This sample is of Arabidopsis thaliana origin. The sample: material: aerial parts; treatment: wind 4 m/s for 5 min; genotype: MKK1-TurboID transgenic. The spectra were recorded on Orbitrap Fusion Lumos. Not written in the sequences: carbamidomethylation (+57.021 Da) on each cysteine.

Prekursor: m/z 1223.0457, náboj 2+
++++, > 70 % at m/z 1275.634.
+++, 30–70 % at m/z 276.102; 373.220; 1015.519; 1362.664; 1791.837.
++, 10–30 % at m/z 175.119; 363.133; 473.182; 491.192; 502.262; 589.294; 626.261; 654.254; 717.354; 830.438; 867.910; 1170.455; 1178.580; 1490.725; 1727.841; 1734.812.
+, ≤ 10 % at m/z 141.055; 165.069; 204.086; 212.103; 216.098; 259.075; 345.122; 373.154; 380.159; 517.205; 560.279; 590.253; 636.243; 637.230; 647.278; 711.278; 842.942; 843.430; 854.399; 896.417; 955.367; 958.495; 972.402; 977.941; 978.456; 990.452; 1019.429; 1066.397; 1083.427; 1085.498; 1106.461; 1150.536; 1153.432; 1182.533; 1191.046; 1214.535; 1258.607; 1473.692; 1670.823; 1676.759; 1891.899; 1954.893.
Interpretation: M(ox)QSQYGPM(ox)QSPYGQLQSEPTR 99%
Elemental formula: C102H157N29O37S2
Mass error: +1.3 ppm
Intensity explained: 88%
Bonds covered: 17 of 20
Order taken from the database: M1-Q2, P7-M8, P19-T20
Marked peaks:
- 175.119: y1
- 212.103: b2-CH4SO
- 216.098: int(QS)
- 259.075: b2-NH3
- 276.102: b2
- 345.122: b3-H2O
- 363.133: b3
- 373.154: int(PM(ox)Q)
- 373.220: y3
- 473.182: b4-H2O
- 491.192: b4
- 502.262: y4
- 589.294: y5
- 590.253: b5-CH4SO
- 626.261: a5
- 636.243: b5-H2O
- 637.230: b5-NH3
- 647.278: b6-CH4SO
- 654.254: b5
- 711.278: b6
- 717.354: y6
- 830.438: y7
- 867.910: y15(2+)
- 896.417: y16(2+)
- 955.367: b8
- 958.495: y8
- 1015.519: y9
- 1019.429: b9-CH4SO
- 1066.397: b9-NH3
- 1083.427: b9
- 1085.498: y19(2+)
- 1106.461: b10-CH4SO
- 1153.432: b10-NH3
- 1170.455: b10
- 1178.580: y10
- 1191.046: precursor-CH4SO(2+)
- 1214.535: precursor-NH3(2+)
- 1258.607: y11-NH3
- 1275.634: y11
- 1362.664: y12
- 1473.692: y13-NH3
- 1490.725: y13
- 1670.823: y15-CH4SO
- 1727.841: y16-CH4SO
- 1734.812: y15
- 1791.837: y16
- 1954.893: y17